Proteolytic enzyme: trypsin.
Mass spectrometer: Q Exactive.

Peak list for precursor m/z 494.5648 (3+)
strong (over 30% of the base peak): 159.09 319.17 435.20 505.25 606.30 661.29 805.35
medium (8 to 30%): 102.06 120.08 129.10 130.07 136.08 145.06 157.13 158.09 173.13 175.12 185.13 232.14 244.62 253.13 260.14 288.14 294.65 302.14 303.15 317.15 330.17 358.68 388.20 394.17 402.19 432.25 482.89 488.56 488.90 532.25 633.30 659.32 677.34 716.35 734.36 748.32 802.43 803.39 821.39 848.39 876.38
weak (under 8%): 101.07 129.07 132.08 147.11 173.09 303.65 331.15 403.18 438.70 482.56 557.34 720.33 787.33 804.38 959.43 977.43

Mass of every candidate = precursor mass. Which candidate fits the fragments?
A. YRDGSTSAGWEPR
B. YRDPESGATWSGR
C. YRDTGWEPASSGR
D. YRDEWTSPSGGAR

Answer B: YRDPESGATWSGR.

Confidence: 0.99
Assignments:
101.07 → int(GA-CO)
102.06 → E immonium
129.07 → int(GA)
136.08 → Y immonium
145.06 → int(SG)
158.09 → y1-NH3
159.09 → W immonium
173.09 → int(AT)
175.12 → y1
232.14 → y2
244.62 → y4-NH3(2+)
253.13 → y4(2+)
260.14 → int(TW-CO)
288.14 → int(TW)
294.65 → y5-H2O(2+)
302.14 → y3-NH3
303.15 → b2-NH3
303.65 → y5(2+)
319.17 → y3
330.17 → y6-H2O(2+)
331.15 → b5(2+)
358.68 → y7-H2O(2+)
394.17 → b7-H2O(2+)
402.19 → y8-H2O(2+)
403.18 → b7(2+)
435.20 → b3
438.70 → b8(2+)
488.56 → p-H2O(3+)
488.90 → p-H2O(3+)+i
505.25 → y4
532.25 → b4
606.30 → y5
633.30 → a5
659.32 → y6-H2O
661.29 → b5
677.34 → y6
716.35 → y7-H2O
720.33 → a6
734.36 → y7
748.32 → b6
805.35 → b7
821.39 → y8
848.39 → a8
876.38 → b8
959.43 → b9-H2O
977.43 → b9